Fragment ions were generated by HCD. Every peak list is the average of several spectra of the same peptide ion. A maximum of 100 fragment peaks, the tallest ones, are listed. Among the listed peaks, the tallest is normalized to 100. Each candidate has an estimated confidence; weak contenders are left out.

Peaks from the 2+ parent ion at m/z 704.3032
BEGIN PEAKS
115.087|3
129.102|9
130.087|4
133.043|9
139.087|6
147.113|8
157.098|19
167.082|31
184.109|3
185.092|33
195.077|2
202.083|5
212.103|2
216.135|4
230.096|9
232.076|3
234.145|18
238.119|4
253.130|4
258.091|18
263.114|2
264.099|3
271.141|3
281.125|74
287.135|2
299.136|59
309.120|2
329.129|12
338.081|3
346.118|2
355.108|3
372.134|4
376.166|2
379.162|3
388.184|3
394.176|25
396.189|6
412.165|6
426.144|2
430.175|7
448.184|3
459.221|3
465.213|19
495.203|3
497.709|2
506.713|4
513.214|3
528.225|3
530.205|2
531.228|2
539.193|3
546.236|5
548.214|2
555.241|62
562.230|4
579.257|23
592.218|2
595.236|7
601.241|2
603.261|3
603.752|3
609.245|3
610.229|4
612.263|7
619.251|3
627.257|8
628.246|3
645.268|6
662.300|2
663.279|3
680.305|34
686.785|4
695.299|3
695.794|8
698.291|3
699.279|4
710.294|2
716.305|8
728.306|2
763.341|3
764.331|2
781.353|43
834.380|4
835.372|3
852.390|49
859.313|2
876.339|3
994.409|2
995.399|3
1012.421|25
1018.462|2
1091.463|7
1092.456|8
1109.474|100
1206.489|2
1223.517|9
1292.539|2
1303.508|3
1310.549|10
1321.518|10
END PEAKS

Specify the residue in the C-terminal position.
It is lysine (K).

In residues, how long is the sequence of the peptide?
13 residues long.

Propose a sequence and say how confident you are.
PSNPC[Carbamidomethyl]ATTNAC[Carbamidomethyl]SK
How sure: almost certain

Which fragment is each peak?
147.113: y1
234.145: y2
394.176: y3
465.213: y4
579.257: y5
680.305: y6
781.353: y7
852.390: y8
1012.421: y9
506.713: y9²⁺
1109.474: y10
555.241: y10²⁺
1223.517: y11
612.263: y11²⁺
1310.549: y12
185.092: b2
299.136: b3
396.189: b4
627.257: b6
728.306: b7
129.102: y1-H2O
130.087: y1-NH3
216.135: y2-H2O
376.166: y3-H2O
448.184: y4-NH3
562.230: y5-NH3
662.300: y6-H2O
663.279: y6-NH3
763.341: y7-H2O
764.331: y7-NH3
834.380: y8-H2O
994.409: y9-H2O
995.399: y9-NH3
497.709: y9-H2O²⁺
1091.463: y10-H2O
1092.456: y10-NH3
546.236: y10-H2O²⁺
1206.489: y11-NH3
603.261: y11-H2O²⁺
603.752: y11-NH3²⁺
1292.539: y12-H2O
167.082: b2-H2O
281.125: b3-H2O
379.162: b4-NH3
539.193: b5-NH3
609.245: b6-H2O
610.229: b6-NH3
710.294: b7-H2O
157.098: a2
271.141: a3
695.299: p-H2O²⁺
695.794: p-NH3²⁺
184.109: NP-CO internal
202.083: SN internal
212.103: NP internal
230.096: PC[Carbamidomethyl]-CO internal
232.076: C[Carbamidomethyl]A internal
258.091: PC[Carbamidomethyl] internal
287.135: TNA internal
329.129: PC[Carbamidomethyl]A internal
346.118: NAC[Carbamidomethyl] internal
372.134: NPC[Carbamidomethyl] internal
388.184: ATTN internal
430.175: PC[Carbamidomethyl]AT internal
531.228: PC[Carbamidomethyl]ATT internal
645.268: PC[Carbamidomethyl]ATTN internal
133.043: C(cam) immonium
835.372: y8-H2O 13C

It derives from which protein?
Keratin, type I cuticular Ha1 (KRT31, Q15323), residues 368 to 380.

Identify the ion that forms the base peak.
You are looking at y10 at m/z 1109.474, which corresponds to the last 10 residues (PCATTNACSK), charge 1+.

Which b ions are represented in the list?
b2, b3, b4, b6 and b7.

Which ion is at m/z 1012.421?
The peak at m/z 1012.421 is the ion y9, which here means the last 9 residues (CATTNACSK), charge 1+.